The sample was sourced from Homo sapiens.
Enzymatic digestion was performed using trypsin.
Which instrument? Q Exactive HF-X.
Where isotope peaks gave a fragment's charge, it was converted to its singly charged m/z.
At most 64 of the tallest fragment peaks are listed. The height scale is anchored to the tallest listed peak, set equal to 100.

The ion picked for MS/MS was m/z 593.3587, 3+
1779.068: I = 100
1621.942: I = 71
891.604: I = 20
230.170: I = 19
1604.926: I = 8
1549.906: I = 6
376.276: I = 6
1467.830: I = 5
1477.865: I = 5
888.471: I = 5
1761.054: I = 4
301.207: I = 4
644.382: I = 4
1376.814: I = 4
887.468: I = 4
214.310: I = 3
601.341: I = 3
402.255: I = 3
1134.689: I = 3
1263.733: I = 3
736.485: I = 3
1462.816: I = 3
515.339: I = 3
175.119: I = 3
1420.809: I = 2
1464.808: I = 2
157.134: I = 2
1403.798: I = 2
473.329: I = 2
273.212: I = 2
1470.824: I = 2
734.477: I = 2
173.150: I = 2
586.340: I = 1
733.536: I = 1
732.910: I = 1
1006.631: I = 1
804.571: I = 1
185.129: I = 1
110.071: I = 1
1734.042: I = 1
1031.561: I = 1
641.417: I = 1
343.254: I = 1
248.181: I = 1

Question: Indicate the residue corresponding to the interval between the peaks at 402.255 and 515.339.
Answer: Difference 113.084, in line with leucine or isoleucine (L/I) (residue mass 113.084).

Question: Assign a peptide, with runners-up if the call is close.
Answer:
1) (+229.16)-ATLEQDSAK(+229.16)K(+229.16)	confident

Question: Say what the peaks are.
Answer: [(891.60, "y4"), (230.17, "tag ion"), (376.28, "y1"), (1477.87, "y9"), (301.21, "b1"), (644.38, "b4"), (1376.81, "y8"), (887.47, "b6"), (402.26, "b2"), (1134.69, "y6"), (1263.73, "y7"), (515.34, "b3"), (273.21, "a1"), (733.54, "y2"), (1006.63, "y5"), (804.57, "y3")]

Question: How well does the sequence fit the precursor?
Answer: From the calculated m/z, 593.3591, an error of -0.6 ppm follows.

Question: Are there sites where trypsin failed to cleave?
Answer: 1, after K9.